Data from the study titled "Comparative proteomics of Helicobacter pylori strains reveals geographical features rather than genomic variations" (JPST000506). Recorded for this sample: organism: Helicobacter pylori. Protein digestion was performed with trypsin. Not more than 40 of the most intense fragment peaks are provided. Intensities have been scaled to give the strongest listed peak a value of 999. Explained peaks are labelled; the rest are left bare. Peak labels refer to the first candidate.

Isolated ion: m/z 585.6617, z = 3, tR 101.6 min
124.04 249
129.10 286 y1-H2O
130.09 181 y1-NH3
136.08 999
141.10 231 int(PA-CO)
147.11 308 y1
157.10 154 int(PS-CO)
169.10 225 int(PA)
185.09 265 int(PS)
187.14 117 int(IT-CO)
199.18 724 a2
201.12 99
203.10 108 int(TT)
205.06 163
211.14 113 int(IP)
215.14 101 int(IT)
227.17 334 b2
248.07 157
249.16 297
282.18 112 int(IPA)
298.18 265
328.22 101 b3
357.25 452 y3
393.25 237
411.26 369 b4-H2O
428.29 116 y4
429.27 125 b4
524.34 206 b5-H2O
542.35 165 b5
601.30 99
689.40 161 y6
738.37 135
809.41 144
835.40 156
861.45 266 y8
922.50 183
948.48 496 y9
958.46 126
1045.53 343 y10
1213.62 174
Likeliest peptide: IITTIPAPSGDFNAPLK
Certainty: 0.99
Calculated monoisotopic mass: 1753.9614 Da
Mass error: +1.0 ppm
Bonds covered: 11 of 16
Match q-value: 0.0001
Protein's organism: Helicobacter pylori
Residues whose order the peaks leave open: P6-A7, G10-D11, F12-N13, P15-L16